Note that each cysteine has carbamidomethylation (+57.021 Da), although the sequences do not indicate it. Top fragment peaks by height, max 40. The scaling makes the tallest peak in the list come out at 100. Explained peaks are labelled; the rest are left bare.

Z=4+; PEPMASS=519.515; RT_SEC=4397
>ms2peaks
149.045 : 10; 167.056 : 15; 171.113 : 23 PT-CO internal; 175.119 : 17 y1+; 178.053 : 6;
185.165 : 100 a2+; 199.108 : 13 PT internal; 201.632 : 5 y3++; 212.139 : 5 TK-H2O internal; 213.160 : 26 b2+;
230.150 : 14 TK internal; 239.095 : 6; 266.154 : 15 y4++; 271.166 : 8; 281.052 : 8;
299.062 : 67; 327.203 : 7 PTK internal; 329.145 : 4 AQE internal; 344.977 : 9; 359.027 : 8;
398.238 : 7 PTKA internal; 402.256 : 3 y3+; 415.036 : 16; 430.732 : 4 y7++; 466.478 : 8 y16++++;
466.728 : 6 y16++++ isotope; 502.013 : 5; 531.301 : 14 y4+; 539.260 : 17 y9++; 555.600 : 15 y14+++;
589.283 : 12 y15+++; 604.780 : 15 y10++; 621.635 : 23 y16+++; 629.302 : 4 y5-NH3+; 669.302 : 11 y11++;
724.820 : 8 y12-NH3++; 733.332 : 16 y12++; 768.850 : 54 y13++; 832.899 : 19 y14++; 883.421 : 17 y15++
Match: VLPTKAQEMGCTLDEARR
Match probability: 99%
Runners-up: none
Modified residues: only the fixed ones
Chemical formula: C85H147N27O29S2
From protein: C2H2-type domain-containing protein (LtaPh_2903700, A0A640KKP7)
Location: 117-134
Measured neutral mass: 2074.031 Da
Order not shown by the fragments: V1-L2, G10-C11, T12-D14, A16-R17

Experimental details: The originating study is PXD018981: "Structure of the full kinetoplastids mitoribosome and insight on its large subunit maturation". The study covers Leishmania tarentolae and Trypanosoma cruzi cruzi. For digestion, trypsin was used. Spectra were acquired on Q Exactive.